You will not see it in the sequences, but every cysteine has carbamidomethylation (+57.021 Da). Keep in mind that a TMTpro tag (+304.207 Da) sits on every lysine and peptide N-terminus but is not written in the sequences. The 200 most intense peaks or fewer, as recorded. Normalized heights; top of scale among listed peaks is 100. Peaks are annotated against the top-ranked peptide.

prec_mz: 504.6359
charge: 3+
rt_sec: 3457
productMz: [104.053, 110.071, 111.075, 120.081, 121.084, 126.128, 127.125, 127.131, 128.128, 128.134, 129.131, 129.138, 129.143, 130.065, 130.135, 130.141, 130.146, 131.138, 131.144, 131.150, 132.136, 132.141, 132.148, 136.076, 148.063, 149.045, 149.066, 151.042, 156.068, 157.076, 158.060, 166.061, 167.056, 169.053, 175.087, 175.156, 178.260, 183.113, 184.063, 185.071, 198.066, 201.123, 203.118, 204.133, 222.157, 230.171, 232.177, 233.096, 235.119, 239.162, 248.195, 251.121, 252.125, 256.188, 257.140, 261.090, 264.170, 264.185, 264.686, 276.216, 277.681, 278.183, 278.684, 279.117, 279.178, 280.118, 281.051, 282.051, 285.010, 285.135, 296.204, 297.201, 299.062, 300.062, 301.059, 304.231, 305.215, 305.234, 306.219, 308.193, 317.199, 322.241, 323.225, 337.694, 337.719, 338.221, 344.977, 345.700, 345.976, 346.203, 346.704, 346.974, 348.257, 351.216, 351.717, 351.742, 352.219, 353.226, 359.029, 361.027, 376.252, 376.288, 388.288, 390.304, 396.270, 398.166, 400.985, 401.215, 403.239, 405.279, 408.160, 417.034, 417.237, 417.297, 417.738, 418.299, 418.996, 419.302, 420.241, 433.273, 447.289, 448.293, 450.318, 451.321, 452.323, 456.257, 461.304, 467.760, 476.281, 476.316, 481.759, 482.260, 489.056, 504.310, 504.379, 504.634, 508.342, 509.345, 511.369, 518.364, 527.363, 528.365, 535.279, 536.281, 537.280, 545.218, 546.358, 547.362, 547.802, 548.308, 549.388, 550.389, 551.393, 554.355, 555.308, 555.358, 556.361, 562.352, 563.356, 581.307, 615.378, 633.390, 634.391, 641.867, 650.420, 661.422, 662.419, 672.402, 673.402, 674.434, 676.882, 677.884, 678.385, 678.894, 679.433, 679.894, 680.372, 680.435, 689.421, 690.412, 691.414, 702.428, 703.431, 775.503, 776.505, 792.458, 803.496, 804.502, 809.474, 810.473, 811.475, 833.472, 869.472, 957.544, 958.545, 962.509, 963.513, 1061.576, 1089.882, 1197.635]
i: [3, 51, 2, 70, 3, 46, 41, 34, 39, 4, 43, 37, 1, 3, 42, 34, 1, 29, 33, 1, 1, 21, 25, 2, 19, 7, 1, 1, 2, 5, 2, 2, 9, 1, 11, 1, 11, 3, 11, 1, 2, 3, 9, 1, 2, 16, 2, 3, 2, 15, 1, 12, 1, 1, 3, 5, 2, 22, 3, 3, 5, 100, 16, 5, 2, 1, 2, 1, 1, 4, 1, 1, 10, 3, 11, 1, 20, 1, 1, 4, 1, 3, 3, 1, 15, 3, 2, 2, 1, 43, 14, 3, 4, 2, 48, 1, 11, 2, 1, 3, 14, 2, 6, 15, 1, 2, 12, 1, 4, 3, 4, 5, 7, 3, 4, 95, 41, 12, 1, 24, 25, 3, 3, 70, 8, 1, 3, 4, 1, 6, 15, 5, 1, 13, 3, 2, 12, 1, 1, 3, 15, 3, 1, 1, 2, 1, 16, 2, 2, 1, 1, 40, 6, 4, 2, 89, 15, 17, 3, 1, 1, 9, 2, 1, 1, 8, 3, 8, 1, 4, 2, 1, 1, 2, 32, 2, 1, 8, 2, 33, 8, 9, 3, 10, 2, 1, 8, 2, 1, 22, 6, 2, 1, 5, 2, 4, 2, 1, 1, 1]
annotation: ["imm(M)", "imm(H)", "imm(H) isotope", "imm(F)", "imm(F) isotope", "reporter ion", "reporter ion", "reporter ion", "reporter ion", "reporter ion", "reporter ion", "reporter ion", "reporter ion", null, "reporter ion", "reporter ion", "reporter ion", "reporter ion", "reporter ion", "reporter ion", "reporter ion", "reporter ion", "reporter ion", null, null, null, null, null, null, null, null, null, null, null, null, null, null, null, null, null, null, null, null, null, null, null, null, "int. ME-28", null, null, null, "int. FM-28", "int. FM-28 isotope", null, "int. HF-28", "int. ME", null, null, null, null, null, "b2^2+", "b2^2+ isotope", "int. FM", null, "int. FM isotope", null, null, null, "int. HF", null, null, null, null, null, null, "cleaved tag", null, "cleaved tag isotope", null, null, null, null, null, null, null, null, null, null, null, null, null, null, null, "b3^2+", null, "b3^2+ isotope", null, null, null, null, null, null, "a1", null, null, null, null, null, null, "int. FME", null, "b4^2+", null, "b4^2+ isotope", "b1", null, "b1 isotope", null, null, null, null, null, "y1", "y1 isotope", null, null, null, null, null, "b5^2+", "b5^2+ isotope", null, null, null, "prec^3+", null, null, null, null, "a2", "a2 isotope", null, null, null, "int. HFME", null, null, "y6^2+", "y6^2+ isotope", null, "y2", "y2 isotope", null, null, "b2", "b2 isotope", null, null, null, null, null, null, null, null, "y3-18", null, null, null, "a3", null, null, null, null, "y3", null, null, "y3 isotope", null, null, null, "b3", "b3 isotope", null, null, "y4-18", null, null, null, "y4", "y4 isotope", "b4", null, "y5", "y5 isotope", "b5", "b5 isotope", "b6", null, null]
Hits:
- LHFMEVK (confident)
Mods: only the fixed ones
Formula: C58[13C]14H116N12[15N]4O16S
Precursor error: +2.1 ppm
Explained intensity: 66%
Bonds covered: 6 of 6
Protein: Myosin-binding protein C, cardiac-type (Mybpc3, O70468)
Position in protein: 625-631
Organism: Mus musculus
Precursor neutral mass: 1510.886 Da
Order not shown by the fragments: none

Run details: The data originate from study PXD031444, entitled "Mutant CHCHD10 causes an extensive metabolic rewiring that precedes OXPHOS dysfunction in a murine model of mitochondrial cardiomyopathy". Sample: Mus musculus. Experimental condition: material: heart. For digestion, trypsin was used. Instrument used: Orbitrap Fusion Lumos. Fragmentation used: HCD.